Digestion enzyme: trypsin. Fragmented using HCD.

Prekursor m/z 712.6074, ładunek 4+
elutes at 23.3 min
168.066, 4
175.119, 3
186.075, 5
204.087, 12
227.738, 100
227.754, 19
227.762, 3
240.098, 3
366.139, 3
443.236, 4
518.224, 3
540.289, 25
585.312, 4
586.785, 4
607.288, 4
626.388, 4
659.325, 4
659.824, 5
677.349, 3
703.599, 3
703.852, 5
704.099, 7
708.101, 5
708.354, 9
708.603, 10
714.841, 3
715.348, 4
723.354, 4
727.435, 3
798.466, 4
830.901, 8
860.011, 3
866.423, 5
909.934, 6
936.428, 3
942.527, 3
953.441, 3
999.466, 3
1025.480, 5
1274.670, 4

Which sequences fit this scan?
- KVLDGLTAGSSSASQQQQQQQHPPGNR	99%

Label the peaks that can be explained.
540.289 [y5+] | 708.603 [prec-NH3++++ isotope] | 708.354 [prec-NH3++++] | 830.901 [y14++] | 909.934 [y16++] | 659.824 [y11++ isotope] | 1025.480 [y19++] | 708.101 [prec-H2O++++] | 866.423 [y15++] | 723.354 [y12++] | 798.466 [b8+] | 715.348 [y12-NH3++ isotope] | 1274.670 [b14+] | 626.388 [b6+] | 586.785 [y10-NH3++] | 443.236 [y4+] | 659.325 [y11++] | 585.312 [b13-H2O++] | 175.119 [y1+] | 942.527 [b10+] | 714.841 [y12-NH3++] | 677.349 [y6+] | 727.435 [b7+]

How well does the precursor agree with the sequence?
-0.5 ppm, based on a calculated m/z of 712.6078.